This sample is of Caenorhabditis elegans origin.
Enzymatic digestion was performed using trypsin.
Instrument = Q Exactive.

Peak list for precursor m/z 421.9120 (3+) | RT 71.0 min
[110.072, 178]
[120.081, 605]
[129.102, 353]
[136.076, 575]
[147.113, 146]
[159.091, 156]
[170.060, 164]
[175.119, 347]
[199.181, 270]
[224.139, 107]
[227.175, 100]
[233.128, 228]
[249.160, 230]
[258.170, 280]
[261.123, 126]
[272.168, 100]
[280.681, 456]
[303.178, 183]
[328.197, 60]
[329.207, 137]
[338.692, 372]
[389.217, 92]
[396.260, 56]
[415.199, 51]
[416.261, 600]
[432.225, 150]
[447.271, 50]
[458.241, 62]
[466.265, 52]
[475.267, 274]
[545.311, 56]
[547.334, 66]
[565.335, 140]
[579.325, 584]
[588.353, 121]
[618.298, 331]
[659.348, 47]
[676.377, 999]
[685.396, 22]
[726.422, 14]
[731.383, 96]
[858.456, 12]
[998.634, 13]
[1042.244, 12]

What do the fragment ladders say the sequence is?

The precursor ion (m/z 421.9120, charge 3+) has a neutral mass of 1262.714 Da.

y series (read from the C-terminus; start 19.018, water plus a proton):
y1 175.119: +156.101 = R
y2 303.178: +128.059 = Q
y3 416.261: +113.083 = L/I
y4 579.325: +163.064 = Y
y5 676.377: +97.052 = P
Step from the final y ion to the whole peptide (MH+): 587.34 = an open gap

The b series is read from the N-terminus and starts from a proton (1.007):
b(n) 328.197: +327.190 = an open gap
b(n) 475.267: +147.070 = F
b(n) 588.353: +113.086 = L/I
b(n) 685.396: +97.043 = P

Reading, N- to C-terminus: [327.190]FLPYLQR (unresolved stretches are given as masses). Read L as L or I.

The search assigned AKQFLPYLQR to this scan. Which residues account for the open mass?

AKQ weighs 327.191, for the gap of 327.190.
Whole peptide: calculated 1262.714 Da, measured 1262.714.

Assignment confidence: 98%
Ions assigned: immonium F = 120.081; immonium Y = 136.076; y1 = 175.119; PY-CO internal = 233.128; PY internal = 261.123; y2 = 303.178; b3 = 328.197; y5++ = 338.692; QFL internal = 389.217; y3 = 416.261; a4 = 447.271; b4-NH3 = 458.241; b4 = 475.267; b9++ = 545.311; y4 = 579.325; b5 = 588.353; y5-NH3 = 659.348; y5 = 676.377; b6 = 685.396